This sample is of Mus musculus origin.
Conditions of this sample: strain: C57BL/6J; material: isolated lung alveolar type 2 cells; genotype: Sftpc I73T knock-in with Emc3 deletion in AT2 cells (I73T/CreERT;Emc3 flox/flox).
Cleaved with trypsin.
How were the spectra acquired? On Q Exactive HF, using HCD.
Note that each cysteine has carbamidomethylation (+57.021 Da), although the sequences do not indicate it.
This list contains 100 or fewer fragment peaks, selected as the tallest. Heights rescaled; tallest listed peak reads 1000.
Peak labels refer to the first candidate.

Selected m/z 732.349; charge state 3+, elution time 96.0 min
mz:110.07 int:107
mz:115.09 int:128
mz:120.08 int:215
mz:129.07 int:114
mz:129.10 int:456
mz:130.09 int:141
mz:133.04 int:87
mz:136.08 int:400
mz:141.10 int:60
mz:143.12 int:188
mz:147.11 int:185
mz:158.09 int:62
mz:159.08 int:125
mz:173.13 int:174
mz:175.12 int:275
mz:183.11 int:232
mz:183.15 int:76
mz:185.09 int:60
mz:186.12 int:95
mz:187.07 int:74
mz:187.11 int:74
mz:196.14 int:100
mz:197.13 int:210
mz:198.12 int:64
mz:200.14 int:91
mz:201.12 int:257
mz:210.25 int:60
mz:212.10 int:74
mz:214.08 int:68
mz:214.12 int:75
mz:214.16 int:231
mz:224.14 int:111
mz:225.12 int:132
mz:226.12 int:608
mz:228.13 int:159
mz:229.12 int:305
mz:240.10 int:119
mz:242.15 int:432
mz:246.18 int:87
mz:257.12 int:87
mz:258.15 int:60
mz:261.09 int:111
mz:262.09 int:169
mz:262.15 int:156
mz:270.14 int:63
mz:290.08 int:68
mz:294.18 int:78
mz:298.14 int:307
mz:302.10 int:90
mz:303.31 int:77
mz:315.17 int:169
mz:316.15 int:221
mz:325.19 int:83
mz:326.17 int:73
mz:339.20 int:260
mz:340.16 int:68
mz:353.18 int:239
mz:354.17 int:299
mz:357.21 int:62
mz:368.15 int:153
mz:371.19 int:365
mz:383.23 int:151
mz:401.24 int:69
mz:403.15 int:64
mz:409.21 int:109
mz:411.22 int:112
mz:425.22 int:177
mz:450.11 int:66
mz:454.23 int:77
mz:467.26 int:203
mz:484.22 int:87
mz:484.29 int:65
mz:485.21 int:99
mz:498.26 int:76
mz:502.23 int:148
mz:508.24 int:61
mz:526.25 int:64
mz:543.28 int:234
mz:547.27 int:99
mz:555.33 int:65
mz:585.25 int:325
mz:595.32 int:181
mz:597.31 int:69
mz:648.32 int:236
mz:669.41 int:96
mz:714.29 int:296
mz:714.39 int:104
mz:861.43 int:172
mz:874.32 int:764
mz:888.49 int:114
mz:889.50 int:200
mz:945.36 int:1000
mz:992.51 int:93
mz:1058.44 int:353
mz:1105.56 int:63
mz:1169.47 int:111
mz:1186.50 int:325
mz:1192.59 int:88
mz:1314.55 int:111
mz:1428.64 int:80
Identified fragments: 175.12: y1; 262.15: y2; 425.22: y3; 585.25: y4; 714.29: y5; 874.32: y6; 945.36: y7; 1058.44: y8; 1186.50: y9; 1314.55: y10; 229.12: b2; 316.15: b3; 543.28: b5; 158.09: y1-NH3; 1169.47: y9-NH3; 298.14: b3-H2O; 411.22: b4-H2O; 526.25: b5-NH3; 992.51: b9-NH3; 201.12: a2; 315.17: internal SLN; 325.19: internal LNP; 339.20: internal PQL; 340.16: internal NPQ; 450.11: internal CEC; 467.26: internal PQLQ; 595.32: internal PQLQQ; 133.04: immonium C(cam); 136.08: immonium Y
Best hit: LDSLNPQLQQLACECYSR, 99%
Modifications: only the fixed ones
Molecular formula: C91H147N27O32S2
Calculated monoisotopic mass: 2194.0147 Da
Backbone bonds with an ion: 13 of 17
Species: Mus musculus
Residues the ladder does not order: L1-D2, L4-N5, P6-L8
Probably co-isolated: KAGLANLYGISGSVNVTGDEVK [z=3] - 147.11: y1; 200.14: b2; 246.18: y2; 547.27: y5; 555.33: b6; 648.32: y6; 861.43: y8; 888.49: b9